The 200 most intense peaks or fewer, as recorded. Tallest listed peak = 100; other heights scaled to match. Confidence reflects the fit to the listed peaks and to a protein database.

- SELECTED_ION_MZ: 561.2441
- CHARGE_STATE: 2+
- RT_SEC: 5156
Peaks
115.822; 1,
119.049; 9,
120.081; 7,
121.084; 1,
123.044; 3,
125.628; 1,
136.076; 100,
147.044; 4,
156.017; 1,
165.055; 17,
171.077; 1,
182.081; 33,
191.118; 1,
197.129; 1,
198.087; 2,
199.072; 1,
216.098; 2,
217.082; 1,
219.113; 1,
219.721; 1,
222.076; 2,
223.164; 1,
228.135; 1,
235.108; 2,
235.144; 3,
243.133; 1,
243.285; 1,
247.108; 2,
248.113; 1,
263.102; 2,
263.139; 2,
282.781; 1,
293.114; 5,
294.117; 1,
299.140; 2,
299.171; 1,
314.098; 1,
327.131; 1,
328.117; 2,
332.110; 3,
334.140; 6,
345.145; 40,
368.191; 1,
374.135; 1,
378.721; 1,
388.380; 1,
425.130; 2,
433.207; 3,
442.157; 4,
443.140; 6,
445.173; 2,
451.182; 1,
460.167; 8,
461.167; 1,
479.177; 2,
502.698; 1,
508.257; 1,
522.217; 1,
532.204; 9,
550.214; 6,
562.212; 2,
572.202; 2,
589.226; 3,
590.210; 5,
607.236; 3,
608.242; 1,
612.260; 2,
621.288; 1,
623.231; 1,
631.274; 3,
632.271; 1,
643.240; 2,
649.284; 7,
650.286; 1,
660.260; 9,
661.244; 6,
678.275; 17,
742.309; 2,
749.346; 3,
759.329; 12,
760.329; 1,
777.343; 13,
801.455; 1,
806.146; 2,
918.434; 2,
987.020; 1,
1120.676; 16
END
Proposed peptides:
- QSEDFAVYY (prob. 99%)
Calculated monoisotopic mass: 1120.4713 Da
Precursor error: +2.1 ppm
Share of listed intensity explained: 71%
Precursor neutral mass: 1120.474 Da
Annotation:
mz,ion
136.076,Imm-Y
345.145,b_3
182.081,y_1
678.275,b_6
777.343,b_7
759.329,b_7-H2O
660.260,b_6-H2O
460.167,b_4
120.081,Imm-F
661.244,b_6-NH3
334.140,int. DFA
443.140,b_4-NH3
590.210,b_5-NH3
442.157,b_4-H2O
589.226,b_5-H2O
607.236,b_5
235.144,int. VY-CO
749.346,a_7
332.110,int. SED
433.207,int. DFAV
479.177,int. SEDF
235.108,int. DF-CO
263.139,int. VY
263.102,int. DF
328.117,b_3-NH3
198.087,b_2-H2O
216.098,b_2
219.113,int. FA
199.072,b_2-NH3
217.082,int. SE
327.131,b_3-H2O
314.098,int. SED-H2O
191.118,int. FA-CO
461.167,b_4 iso1
608.242,b_5 iso1
760.329,b_7-H2O iso1
121.084,Imm-F iso1

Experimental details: Organism: Homo sapiens. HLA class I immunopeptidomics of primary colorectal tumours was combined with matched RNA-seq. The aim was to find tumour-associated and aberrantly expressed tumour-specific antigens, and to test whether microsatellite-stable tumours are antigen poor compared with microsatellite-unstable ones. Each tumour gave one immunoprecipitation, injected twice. Conditions of this sample: material: primary tumor tissue (colon); clinical group: colorectal adenocarcinoma; extract: HLA class I peptides (W6/32 immunoprecipitation). The peptides were measured without protease digestion. The mass spectrometer used for acquisition was Orbitrap Ascend.